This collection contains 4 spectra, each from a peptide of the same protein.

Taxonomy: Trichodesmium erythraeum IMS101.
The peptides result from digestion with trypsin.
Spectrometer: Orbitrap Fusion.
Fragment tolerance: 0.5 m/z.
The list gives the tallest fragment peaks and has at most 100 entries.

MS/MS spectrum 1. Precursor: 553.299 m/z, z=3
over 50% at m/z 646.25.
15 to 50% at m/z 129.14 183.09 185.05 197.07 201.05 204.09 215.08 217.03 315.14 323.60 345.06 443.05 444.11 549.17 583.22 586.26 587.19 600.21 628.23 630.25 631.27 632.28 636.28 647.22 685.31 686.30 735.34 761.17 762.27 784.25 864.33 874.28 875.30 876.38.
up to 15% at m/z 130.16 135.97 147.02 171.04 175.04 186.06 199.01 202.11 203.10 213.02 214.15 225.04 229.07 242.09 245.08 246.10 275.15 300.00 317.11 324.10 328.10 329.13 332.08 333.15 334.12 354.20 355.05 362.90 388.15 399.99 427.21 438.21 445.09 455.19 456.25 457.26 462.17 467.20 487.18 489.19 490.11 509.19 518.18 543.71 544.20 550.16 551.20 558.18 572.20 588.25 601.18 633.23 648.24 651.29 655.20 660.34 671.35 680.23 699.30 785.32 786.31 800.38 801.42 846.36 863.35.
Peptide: IKNVMVVLDPSEEGK - 99%
Peak labels: y1+ (147.02), y2+ (204.09), a2+ (214.15), b2-NH3+ (225.04), b2+ (242.09), y3-H2O+ (315.14), y3+ (333.15), y4-H2O+ (444.11), b4+ (455.19), y4+ (462.17), y9++ (487.18), y5+ (549.17), y5+ isotope (550.16), b5+ (586.26), y6-H2O+ (628.23), y6+ (646.25), y6+ isotope (647.22), b6+ (685.31), y7+ (761.17), y8+ (874.28)

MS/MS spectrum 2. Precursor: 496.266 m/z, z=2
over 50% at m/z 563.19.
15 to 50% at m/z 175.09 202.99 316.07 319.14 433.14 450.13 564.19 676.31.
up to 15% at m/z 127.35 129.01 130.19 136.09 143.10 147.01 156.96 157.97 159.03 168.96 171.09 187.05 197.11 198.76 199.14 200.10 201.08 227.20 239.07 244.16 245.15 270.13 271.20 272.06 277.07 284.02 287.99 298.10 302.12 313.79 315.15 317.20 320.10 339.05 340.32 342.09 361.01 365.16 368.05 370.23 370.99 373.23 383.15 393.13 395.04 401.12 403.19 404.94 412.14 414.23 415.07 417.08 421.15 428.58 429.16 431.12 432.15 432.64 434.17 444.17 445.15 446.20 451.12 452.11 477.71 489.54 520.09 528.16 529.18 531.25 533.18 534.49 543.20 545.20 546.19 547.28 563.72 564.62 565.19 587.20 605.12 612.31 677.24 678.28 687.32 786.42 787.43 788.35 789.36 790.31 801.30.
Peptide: SDLIIMGSR - 99%
Peak labels: y1+ (175.09), b2+ (202.99), b3-H2O+ (298.10), y3-NH3+ (302.12), b3+ (316.07), y3+ (319.14), b4+ (429.16), y4-H2O+ (432.15), y4-NH3+ (433.14), y4-NH3+ isotope (434.17), y4+ (450.13), y4+ isotope (451.12), y5-H2O+ (545.20), y5-NH3+ (546.19), y5+ (563.19), y6+ (676.31), y6+ isotope (677.24), y7+ (789.36), y7+ isotope (790.31)

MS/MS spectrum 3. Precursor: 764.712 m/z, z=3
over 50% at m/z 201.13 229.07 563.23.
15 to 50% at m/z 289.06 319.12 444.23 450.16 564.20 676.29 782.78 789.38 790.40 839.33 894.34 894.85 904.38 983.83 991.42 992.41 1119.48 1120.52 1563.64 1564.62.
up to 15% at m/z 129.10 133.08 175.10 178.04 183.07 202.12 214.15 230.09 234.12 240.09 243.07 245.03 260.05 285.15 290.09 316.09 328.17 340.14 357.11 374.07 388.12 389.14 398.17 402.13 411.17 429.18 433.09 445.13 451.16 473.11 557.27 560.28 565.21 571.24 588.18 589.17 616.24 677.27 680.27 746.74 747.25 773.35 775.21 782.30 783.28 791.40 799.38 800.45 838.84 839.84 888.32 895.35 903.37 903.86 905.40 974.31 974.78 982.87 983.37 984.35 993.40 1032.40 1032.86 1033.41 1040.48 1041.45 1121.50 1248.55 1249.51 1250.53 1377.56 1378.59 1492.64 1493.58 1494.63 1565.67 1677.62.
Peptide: DIVC(+57.02)QIADEEKSDLIIMGSR - 99%
Peak labels: y1+ (175.10), a2+ (201.13), b2+ (229.07), y2-NH3+ (245.03), y3+ (319.12), b3+ (328.17), y4-NH3+ (433.09), y4+ (450.16), y4+ isotope (451.16), y10++ (560.28), y5+ (563.23), y5+ isotope (564.20), a5+ (588.18), b5+ (616.24), y6+ (676.29), y6+ isotope (677.27), y12-H2O++ (680.27), y13++ (747.25), y14-H2O++ (773.35), y14++ (782.78), y7+ (789.38), y7+ isotope (790.40), y15++ (839.33), y16-NH3++ or y16-H2O++ (894.34), y16++ (903.37), y8+ (904.38), y8+ isotope (905.40), y17++ (983.37), y9+ (991.42), y9+ isotope (992.41), y18++ (1032.86), y10+ (1119.48), y10+ isotope (1120.52), y11+ (1248.55), y12+ (1377.56), y13+ (1492.64), y14+ (1563.64), y14+ isotope (1564.62)

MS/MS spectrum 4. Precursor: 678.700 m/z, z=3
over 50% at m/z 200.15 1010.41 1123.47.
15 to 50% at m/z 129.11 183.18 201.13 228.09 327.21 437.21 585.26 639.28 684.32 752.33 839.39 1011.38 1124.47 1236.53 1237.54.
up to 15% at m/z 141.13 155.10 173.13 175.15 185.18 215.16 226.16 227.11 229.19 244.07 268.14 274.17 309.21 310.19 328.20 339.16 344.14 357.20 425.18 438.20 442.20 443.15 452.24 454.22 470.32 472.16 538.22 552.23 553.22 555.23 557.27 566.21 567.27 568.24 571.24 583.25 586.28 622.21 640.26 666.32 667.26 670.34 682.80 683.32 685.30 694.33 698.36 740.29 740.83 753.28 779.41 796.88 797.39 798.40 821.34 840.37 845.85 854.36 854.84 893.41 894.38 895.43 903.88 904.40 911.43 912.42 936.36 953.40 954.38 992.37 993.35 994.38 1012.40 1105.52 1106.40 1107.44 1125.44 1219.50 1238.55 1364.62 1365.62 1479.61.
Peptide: NLVDLDKLLGNSLSDYVR - 99%
Peak labels: y1+ (175.15), a2+ (200.15), b2+ (228.09), y2+ (274.17), b3-H2O+ (309.21), b3-NH3+ (310.19), b3+ (327.21), b4-NH3+ (425.18), y3+ (437.21), y3+ isotope (438.20), b4+ (442.20), b5-NH3+ (538.22), y4+ (552.23), b5+ (555.23), y5-NH3+ (622.21), y5+ (639.28), y5+ isotope (640.26), b6+ (670.34), y12++ (682.80), b13++ (698.36), y13++ (740.29), y6+ (752.33), y6+ isotope (753.28), y14++ (797.39), y7-H2O+ (821.34), y7+ (839.39), y7+ isotope (840.37), y15++ (854.36), y16++ (903.88), b8+ (911.43), b8+ isotope (912.42), y8-NH3+ (936.36), y8+ (953.40), y8+ isotope (954.38), y9+ (1010.41), y9+ isotope (1011.38), y10-H2O+ (1105.52), y10+ (1123.47), y10+ isotope (1124.47), y11+ (1236.53), y11+ isotope (1237.54), y12+ (1364.62), y12+ isotope (1365.62)

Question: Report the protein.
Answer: UspA (Tery_4503, Q10W85).

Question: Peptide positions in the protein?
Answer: DIVCQIADEEKSDLIIMGSR (84-103), SDLIIMGSR (95-103), IKNVMVVLDPSEEGK (140-154), NLVDLDKLLGNSLSDYVR (252-269).

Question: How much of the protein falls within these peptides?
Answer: They account for 53 of the protein's 280 residues (19%).